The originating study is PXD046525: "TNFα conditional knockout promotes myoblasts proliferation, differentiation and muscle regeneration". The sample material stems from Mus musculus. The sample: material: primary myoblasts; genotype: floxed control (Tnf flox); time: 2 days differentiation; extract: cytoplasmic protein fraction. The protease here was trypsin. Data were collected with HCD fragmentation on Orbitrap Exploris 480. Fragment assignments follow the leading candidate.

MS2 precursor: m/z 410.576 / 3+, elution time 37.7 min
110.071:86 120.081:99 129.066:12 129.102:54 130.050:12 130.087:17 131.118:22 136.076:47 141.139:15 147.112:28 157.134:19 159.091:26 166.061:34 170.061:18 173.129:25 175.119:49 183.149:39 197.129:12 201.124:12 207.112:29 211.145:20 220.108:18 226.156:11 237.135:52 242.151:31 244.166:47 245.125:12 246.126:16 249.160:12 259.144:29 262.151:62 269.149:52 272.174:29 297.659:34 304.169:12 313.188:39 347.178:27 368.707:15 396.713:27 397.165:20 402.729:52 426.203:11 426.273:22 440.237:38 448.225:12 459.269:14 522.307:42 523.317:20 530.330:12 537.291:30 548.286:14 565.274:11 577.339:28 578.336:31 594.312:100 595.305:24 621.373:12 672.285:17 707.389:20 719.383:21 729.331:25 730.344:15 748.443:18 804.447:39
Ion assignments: 175.12 y1; 440.24 y4; 537.29 y5; 269.15 y5++; 594.31 y6; 297.66 y6++; 707.39 y7; 804.45 y8; 402.73 y8++; 459.27 y9++; 242.15 b2; 313.19 b3; 426.27 b4; 523.32 b5; 110.07 immonium H
Peptide call: LQALPIGPGAHR
Confidence: 99%
Close rivals: none
PTMs: none
Calculated monoisotopic mass: 1228.7040 Da
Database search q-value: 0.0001
Source protein: FYVE, RhoGEF and PH domain-containing protein 3 (Fgd3, O88842)
Protein's organism: Mus musculus
Precursor neutral mass: 1228.706 Da
Residues whose order the peaks leave open: L1-Q2, G9-H11